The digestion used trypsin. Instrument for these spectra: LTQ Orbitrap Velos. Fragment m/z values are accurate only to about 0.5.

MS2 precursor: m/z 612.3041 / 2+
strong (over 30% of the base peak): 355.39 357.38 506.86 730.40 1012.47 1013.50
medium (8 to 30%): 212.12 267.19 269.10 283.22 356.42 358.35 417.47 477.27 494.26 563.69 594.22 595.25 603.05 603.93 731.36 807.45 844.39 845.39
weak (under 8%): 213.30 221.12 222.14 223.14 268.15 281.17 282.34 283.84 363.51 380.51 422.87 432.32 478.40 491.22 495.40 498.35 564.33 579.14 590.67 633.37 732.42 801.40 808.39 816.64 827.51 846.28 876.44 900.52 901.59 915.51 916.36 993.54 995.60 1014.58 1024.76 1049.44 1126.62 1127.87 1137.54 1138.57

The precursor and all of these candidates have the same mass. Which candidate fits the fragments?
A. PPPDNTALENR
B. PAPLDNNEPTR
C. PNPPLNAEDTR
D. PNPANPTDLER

D. Tally of matched b and y ions: 3 for A, 7 for B, 8 for C and 15 for D.

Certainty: high, 99%
Fragment assignments:
633.37 → y5
730.40 → y6
844.39 → y7
422.87 → y7 2+
915.51 → y8
1012.47 → y9
506.86 → y9 2+
563.69 → y10 2+
212.12 → b2
494.26 → b5
807.45 → b8
1049.44 → b10
477.27 → b5-NH3
281.17 → a3
478.40 → b5-NH3 isotope
495.40 → b5 isotope
731.36 → y6 isotope
808.39 → b8 isotope
845.39 → y7 isotope
916.36 → y8 isotope
1013.50 → y9 isotope